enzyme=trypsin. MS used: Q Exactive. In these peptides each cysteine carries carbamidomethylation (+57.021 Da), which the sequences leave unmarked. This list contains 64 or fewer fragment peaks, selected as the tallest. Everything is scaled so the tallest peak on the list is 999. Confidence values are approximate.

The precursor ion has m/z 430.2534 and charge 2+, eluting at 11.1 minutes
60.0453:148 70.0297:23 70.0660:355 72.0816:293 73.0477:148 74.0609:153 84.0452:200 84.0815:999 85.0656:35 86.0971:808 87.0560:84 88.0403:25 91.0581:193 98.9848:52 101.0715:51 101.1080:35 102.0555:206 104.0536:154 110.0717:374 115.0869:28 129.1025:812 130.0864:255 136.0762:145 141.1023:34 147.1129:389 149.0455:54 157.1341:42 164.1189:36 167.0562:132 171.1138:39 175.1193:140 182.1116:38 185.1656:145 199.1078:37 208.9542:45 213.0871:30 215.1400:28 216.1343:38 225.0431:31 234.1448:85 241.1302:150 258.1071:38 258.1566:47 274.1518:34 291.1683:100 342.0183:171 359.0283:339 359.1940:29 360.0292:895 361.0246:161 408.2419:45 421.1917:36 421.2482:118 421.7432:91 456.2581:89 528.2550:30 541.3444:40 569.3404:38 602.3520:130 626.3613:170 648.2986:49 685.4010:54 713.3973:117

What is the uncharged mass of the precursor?
Result 858.492 Da; calc: (m/z − 1.00728) × 2.

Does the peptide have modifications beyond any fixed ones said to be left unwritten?
No, none.

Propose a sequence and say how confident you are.
TRPTLGSK, 99%

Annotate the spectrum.
* 60.0453 = S immonium
* 70.0660 = P immonium
* 74.0609 = a1
* 84.0815 = K-NH3 immonium
* 86.0971 = L/I immonium
* 101.1080 = K immonium
* 129.1025 = y1-H2O
* 130.0864 = y1-NH3
* 147.1129 = y1
* 216.1343 = y2-H2O
* 234.1448 = y2
* 241.1302 = b2-NH3
* 258.1566 = b2
* 291.1683 = y3
* 359.1940 = internal-TLGS
* 421.2482 = precursor-H2O^2+
* 421.7432 = precursor-NH3^2+
* 456.2581 = b4
* 541.3444 = a5
* 569.3404 = b5
* 602.3520 = y6
* 626.3613 = b6
* 685.4010 = a7
* 713.3973 = b7

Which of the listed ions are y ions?
y1, y2, y3 and y6.

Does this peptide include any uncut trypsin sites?
No site was missed.

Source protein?
Aminoacyl-tRNA hydrolase (EHO51_06930, A0A3G8M443, Methylocystis rosea), residues 110 to 117.

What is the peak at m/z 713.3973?
Peak m/z 713.3973 -> b7: the first 7 residues (TRPTLGS), charge 1+.